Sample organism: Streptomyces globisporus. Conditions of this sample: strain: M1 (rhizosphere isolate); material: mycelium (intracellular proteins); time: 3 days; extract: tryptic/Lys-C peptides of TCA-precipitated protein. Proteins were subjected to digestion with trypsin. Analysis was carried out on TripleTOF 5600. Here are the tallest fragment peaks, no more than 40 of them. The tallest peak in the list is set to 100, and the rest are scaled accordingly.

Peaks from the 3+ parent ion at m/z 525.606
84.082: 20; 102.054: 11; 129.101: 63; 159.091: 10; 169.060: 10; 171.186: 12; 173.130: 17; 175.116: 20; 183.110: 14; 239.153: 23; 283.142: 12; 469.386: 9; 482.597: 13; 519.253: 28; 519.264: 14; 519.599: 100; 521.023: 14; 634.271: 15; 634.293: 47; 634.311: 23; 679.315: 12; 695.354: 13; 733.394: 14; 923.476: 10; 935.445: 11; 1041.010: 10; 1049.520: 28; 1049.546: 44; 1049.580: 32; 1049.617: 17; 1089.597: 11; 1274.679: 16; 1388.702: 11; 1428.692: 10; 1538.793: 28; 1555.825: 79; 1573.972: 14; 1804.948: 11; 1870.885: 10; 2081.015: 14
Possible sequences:
* EGNGKVEKVDTWGR - 90%
Modified residues: none
Share of listed intensity explained: 30%
Cleavages seen: 5 of 13
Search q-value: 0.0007
Organism: Streptomyces globisporus
Precursor neutral mass: 1573.796 Da
Order not shown by the fragments: E1-G2, G4-V9, T11-G13
Fragment annotation: y1 = 175.116; y4 = 519.264; y5 = 634.293; y11 = 1274.679; y12 = 1388.702; y13-NH3 = 1428.692; b2-H2O = 169.060; b9-H2O = 923.476; a1 = 102.054; prec-H2O(3+) = 519.599; imm(W) = 159.091